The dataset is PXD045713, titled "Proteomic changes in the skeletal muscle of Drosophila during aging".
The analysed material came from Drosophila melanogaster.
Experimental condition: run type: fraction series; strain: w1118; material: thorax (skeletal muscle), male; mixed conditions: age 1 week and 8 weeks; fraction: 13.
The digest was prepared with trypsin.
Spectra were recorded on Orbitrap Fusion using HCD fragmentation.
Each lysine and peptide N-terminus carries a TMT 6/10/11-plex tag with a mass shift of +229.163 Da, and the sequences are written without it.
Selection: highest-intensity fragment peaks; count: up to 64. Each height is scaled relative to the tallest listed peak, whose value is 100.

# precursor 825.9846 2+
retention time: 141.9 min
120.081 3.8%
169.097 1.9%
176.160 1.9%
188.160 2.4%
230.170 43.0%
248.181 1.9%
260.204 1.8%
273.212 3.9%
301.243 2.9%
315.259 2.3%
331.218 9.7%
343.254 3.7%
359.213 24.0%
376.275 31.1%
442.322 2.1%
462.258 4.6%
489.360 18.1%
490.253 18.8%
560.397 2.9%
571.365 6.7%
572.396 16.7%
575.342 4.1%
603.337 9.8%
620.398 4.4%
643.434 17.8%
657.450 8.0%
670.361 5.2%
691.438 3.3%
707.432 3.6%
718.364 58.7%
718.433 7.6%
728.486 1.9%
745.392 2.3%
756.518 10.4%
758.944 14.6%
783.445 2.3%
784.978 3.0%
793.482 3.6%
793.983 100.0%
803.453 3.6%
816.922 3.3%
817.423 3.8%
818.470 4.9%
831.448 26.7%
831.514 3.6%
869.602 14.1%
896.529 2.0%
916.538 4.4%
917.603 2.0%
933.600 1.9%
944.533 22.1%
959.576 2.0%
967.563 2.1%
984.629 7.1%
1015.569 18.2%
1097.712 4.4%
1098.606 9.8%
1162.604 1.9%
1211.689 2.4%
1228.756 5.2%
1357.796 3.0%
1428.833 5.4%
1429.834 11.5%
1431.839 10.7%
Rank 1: EMLDLLAM[Oxidation]LK
P(correct): 0.99
Lower-ranked matches: -
Modifications: oxidation on M8
Molecular formula: C68[13C]8H133N13[15N]2O20S2
Theoretical neutral mass: 1649.9502 Da
Precursor mass error: +2.7 ppm
Backbone bonds with an ion: 9 of 9
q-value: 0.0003
Precursor neutral mass: 1649.955 Da
Explained peaks:
- 376.275: y1
- 489.360: y2
- 707.432: y4
- 933.600: y6
- 359.213: b1
- 490.253: b2
- 603.337: b3
- 718.364: b4
- 831.448: b5
- 944.533: b6
- 1015.569: b7
- 1162.604: b8
- 572.396: y3-CH4SO
- 643.434: y4-CH4SO
- 756.518: y5-CH4SO
- 869.602: y6-CH4SO
- 984.629: y7-CH4SO
- 1097.712: y8-CH4SO
- 1228.756: y9-CH4SO
- 1098.606: b8-CH4SO
- 1211.689: b9-CH4SO
- 331.218: a1
- 462.258: a2
- 575.342: a3
- 803.453: a5
- 916.538: a6
- 793.983: precursor-CH4SO++
- 230.170: tag ion